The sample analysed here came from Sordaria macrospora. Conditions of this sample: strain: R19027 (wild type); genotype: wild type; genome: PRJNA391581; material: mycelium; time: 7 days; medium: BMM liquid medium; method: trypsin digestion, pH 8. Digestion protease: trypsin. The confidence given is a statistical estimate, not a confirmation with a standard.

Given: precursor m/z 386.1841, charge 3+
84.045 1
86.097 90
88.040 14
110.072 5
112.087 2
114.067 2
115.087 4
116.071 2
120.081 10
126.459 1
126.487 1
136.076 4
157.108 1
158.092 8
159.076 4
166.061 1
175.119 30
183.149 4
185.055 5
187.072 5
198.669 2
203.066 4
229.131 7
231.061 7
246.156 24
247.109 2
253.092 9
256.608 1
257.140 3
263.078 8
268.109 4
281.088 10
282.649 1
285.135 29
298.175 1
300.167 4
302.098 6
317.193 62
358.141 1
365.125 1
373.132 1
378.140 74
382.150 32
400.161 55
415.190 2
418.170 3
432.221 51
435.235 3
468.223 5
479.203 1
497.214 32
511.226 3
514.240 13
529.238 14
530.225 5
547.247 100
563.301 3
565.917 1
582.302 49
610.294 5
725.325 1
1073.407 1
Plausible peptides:
* FHDPIDDAAR: 0.99
Theoretical neutral mass: 1155.5309 Da | Share of listed intensity explained: 80% | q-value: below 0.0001 | Source protein: Annexin (SMACR_05029, A0A8S9A6D9) | Residues: 112-121 | Precursor neutral mass: 1155.530 Da | Order taken from the database: F1-H2
Marked peaks:
84.045 1 none
86.097 90 L/I immonium
88.040 14 D immonium
110.072 5 H immonium
112.087 2 R-17 immonium
114.067 2 none
115.087 4 none
116.071 2 none
120.081 10 F immonium
126.459 1 none
126.487 1 none
136.076 4 none
157.108 1 y1-18
158.092 8 y1-17
159.076 4 int DA-28
166.061 1 none
175.119 30 y1
183.149 4 none
185.055 5 none
187.072 5 int DA
198.669 2 none
203.066 4 int DD-28
229.131 7 y2-17
231.061 7 int DD
246.156 24 y2
247.109 2 none
253.092 9 int HD
256.608 1 none
257.140 3 a2
263.078 8 none
268.109 4 none
281.088 10 none
282.649 1 none
285.135 29 b2
298.175 1 none
300.167 4 y3-17
302.098 6 int DDA
317.193 62 y3
358.141 1 none
365.125 1 none
373.132 1 none
378.140 74 none
382.150 32 b3-18
400.161 55 b3
415.190 2 y4-17
418.170 3 none
432.221 51 y4
435.235 3 none
468.223 5 none
479.203 1 b4-18
497.214 32 b4
511.226 3 none
514.240 13 none
529.238 14 y5-18
530.225 5 y5-17
547.247 100 y5
563.301 3 none
565.917 1 none
582.302 49 a5
610.294 5 b5
725.325 1 b6
1073.407 1 none